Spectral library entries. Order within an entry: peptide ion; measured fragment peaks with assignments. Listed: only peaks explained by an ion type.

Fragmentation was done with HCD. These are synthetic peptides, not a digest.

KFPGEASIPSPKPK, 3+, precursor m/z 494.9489
[120.081, 1.7] [Imm-F]
[129.102, 18.5] [y1-H2O]
[141.066, 2.2] [int. AS-H2O]
[155.082, 1.6] [int. PG]
[157.097, 7.2] [int. PS-CO]
[159.077, 2.3] [int. AS]
[185.092, 10.1] [int. PS]
[187.071, 2.3] [int. GE]
[226.155, 33.0] [y2-H2O]
[244.166, 16.8] [y2]
[276.171, 4.2] [b2]
[284.124, 7.4] [int. PGE]
[313.187, 4.6] [int. SPK]
[315.666, 2.1] [b6^2]
[318.197, 7.3] [y6-H2O^2]
[327.203, 41.6] [y6^2]
[350.177, 8.4] [b7-H2O^2]
[355.161, 14.8] [int. PGEA]
[359.182, 4.9] [b7^2]
[372.261, 2.5] [y3]
[410.241, 8.4] [int. PSPK]
[442.193, 13.3] [int. PGEAS]
[451.302, 2.1] [y4-H2O]
[469.313, 32.8] [y4]
[555.277, 4.2] [int. PGEASI]
[556.347, 14.4] [y5]
[559.288, 6.4] [b5]
[595.335, 1.6] [y12-H2O^2]
[604.339, 6.3] [y12^2]
[612.314, 1.7] [b6-H2O]
[613.297, 2.5] [b6-NH3]
[630.325, 9.5] [b6]
[635.388, 12.2] [y6-H2O]
[653.398, 100.0] [y6]
[689.362, 5.0] [a7]
[699.346, 29.6] [b7-H2O]
[717.357, 41.2] [b7]
[766.485, 2.4] [y7]
[802.445, 3.6] [a8]
[812.430, 3.8] [b8-H2O]
[830.440, 9.3] [b8]
[853.513, 2.3] [y8]
Assignment confidence: 0.99

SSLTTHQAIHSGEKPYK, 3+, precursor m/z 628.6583
[110.071, 50.1] [Imm-H]
[129.102, 32.3] [y1-H2O]
[130.086, 14.3] [y1-NH3]
[147.077, 24.7] [a2]
[147.113, 21.9] [y1]
[175.071, 34.3] [b2]
[239.114, 13.0] [int. TH]
[266.125, 10.6] [int. HQ]
[270.145, 46.3] [b3-H2O]
[371.195, 14.9] [b4-H2O]
[389.208, 18.5] [b4]
[407.229, 67.0] [y3]
[464.239, 14.0] [y8-H2O^2]
[473.243, 39.5] [y8^2]
[532.942, 22.0] [y14^3]
[535.327, 19.4] [y4]
[538.779, 16.9] [b10^2]
[570.636, 34.9] [y15^3]
[570.971, 41.3] [y15^3 M+1]
[582.298, 11.2] [b11^2]
[599.645, 23.2] [y16^3]
[620.326, 17.7] [y11-H2O^2]
[620.822, 19.5] [y11-NH3^2]
[622.656, 48.3] [precursor-H2O^3]
[622.989, 61.1] [precursor-NH3^3]
[675.327, 13.1] [b13^2]
[688.859, 13.5] [y12-H2O^2]
[697.863, 69.0] [y12^2]
[721.387, 27.5] [y6]
[739.378, 25.0] [b14^2]
[748.386, 70.8] [y13^2]
[755.372, 9.3] [b7]
[789.905, 23.4] [y14-H2O^2]
[790.404, 28.4] [y7-H2O]
[798.910, 100.0] [y14^2]
[808.419, 69.7] [y7]
[826.405, 32.0] [b8]
[846.947, 10.3] [y15-NH3^2]
[855.451, 34.4] [y15^2]
[869.431, 12.5] [b16^2]
[939.493, 34.2] [b9]
[945.479, 41.4] [y8]
[1058.563, 12.3] [y9]
[1129.600, 18.3] [y10]
[1257.671, 10.1] [y11]
Assignment confidence: 0.99

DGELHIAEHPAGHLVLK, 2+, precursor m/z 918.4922
[110.071, 6.4] [Imm-H]
[147.112, 3.2] [y1]
[251.150, 5.4] [int. LH]
[260.197, 8.5] [y2]
[302.098, 12.5] [b3]
[359.265, 14.5] [y3]
[472.350, 10.1] [y4]
[476.261, 2.8] [int. PAGHL]
[524.245, 16.0] [a5]
[552.241, 52.2] [b5]
[575.329, 5.1] [int. PAGHLV]
[609.404, 6.1] [y5]
[637.331, 10.2] [a6]
[665.325, 54.9] [b6]
[682.821, 20.6] [b13^2]
[711.404, 47.0] [y13^2]
[736.363, 21.4] [b7]
[737.470, 3.0] [y7]
[739.363, 52.4] [b14^2]
[767.947, 22.9] [y14^2]
[779.893, 5.0] [b15-H2O^2]
[788.897, 100.0] [b15^2]
[832.471, 2.9] [y15^2]
[832.967, 3.9] [y15^2 M+1]
[834.519, 53.7] [y8]
[845.439, 64.6] [b16^2]
[851.973, 2.9] [y16-H2O^2]
[860.977, 53.6] [y16^2]
[865.405, 35.1] [b8]
[909.488, 53.9] [precursor-H2O^2]
[971.578, 32.7] [y9]
[974.469, 7.6] [a9]
[1002.462, 33.5] [b9]
[1082.608, 2.8] [y10-H2O]
[1100.620, 15.9] [y10]
[1170.561, 5.7] [b11]
[1171.659, 62.3] [y11]
[1227.576, 4.4] [b12]
[1284.745, 26.6] [y12]
[1364.635, 5.9] [b13]
[1477.706, 9.0] [b14]
[1576.782, 4.3] [b15]
Assignment confidence: 0.99